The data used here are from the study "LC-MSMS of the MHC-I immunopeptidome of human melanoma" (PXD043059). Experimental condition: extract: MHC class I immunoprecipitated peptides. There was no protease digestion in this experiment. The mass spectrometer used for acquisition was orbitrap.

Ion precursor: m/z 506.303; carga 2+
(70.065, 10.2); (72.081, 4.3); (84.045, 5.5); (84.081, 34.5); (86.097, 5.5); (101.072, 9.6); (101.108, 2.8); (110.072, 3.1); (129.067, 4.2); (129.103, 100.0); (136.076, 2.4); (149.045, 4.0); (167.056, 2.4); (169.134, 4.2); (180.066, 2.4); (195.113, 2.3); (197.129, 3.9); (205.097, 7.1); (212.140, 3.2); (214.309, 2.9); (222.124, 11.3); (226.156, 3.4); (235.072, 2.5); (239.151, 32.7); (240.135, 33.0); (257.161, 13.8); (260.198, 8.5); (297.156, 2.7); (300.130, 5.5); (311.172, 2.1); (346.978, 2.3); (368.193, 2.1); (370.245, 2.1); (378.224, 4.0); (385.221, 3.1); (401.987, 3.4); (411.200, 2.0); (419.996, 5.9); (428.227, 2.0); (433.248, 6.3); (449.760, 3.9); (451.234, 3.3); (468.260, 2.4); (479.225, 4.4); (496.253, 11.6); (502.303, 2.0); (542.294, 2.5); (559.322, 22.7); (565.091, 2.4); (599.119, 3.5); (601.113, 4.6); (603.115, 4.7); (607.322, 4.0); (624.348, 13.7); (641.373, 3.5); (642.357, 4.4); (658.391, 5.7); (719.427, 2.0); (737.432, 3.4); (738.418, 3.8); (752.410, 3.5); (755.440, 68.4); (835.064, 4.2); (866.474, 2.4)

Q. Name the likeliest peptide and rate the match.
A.
1. KQPVGGGQKL (confidence 99%)

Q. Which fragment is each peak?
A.
- 70.065: imm. P
- 72.081: imm. V
- 84.045: imm. Q-17
- 84.081: imm. K-17
- 86.097: imm. L/I
- 101.072: imm. Q
- 101.108: a1
- 169.134: int(PV-28)
- 197.129: int(PV)
- 239.151: b2-18
- 240.135: b2-17
- 257.161: b2
- 260.198: y2
- 300.130: int(GGGQ)
- 311.172: int(PVGG)
- 368.193: b8-17(2+)
- 370.245: y3-18
- 378.224: y8(2+)
- 496.253: int(PVGGGQ)
- 502.303: y5
- 542.294: y6-17
- 559.322: y6
- 607.322: b7-17
- 624.348: b7
- 658.391: y7
- 738.418: y8-17
- 752.410: b8
- 755.440: y8
- 866.474: y9-17

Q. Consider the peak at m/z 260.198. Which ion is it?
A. The ion at m/z 260.198 is y2, corresponding to the last 2 residues (KL), charge 1+.

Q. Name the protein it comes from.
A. Nucleolar and coiled-body phosphoprotein 1 (NOLC1, Q14978), residues 407 to 416.

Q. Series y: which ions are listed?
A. y2, y5, y6, y7 and y8.